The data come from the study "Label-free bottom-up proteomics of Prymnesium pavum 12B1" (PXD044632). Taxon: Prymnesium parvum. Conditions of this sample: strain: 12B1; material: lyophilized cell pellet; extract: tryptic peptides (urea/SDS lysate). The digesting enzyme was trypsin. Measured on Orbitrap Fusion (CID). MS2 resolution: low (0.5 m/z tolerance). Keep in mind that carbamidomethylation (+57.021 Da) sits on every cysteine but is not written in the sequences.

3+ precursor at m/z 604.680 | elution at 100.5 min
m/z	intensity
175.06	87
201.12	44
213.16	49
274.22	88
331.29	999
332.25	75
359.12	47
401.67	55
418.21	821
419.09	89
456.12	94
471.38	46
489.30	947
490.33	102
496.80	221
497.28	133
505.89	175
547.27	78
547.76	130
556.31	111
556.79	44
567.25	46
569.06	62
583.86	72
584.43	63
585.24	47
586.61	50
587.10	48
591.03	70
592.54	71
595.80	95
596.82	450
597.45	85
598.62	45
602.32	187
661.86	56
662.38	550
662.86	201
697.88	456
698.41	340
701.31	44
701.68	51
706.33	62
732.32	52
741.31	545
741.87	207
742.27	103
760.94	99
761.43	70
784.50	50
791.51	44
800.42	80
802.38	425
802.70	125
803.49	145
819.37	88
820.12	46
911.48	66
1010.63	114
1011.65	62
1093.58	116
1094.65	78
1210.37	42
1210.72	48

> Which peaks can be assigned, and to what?
m/z 175.06: y1+
m/z 213.16: b2+
m/z 274.22: y2+
m/z 331.29: y3+
m/z 418.21: y4+
m/z 419.09: y4+ iso1
m/z 456.12: b10++
m/z 471.38: y5-H2O+
m/z 489.30: y5+
m/z 490.33: y5+ iso1
m/z 496.80: b11-H2O++
m/z 497.28: b6+
m/z 505.89: b11++
m/z 547.27: b12-H2O++
m/z 556.31: b12++
m/z 584.43: y6-H2O+
m/z 596.82: b13-H2O++
m/z 602.32: y6+
m/z 662.38: b14++
m/z 697.88: b15++
m/z 701.31: y7+
m/z 741.31: b16++
m/z 760.94: b17-H2O++
m/z 784.50: y8-H2O+
m/z 791.51: y17-H2O++
m/z 800.42: y17++
m/z 802.38: y8+
m/z 819.37: b18++
m/z 911.48: b10+
m/z 1010.63: b11+
m/z 1011.65: b11+ iso1
m/z 1093.58: b12-H2O+
m/z 1094.65: b12-H2O+ iso1
m/z 1210.72: b13+

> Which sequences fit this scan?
{"VLGLGGAQNTVTVLASGVR": "near certain"}

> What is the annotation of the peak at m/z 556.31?
The peak at m/z 556.31 is assigned to b12++, which represents the first 12 residues (VLGLGGAQNTVT), charge 2+.

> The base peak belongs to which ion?
The annotation at m/z 331.29 is y3+, which stands for the last 3 residues (GVR), charge 1+.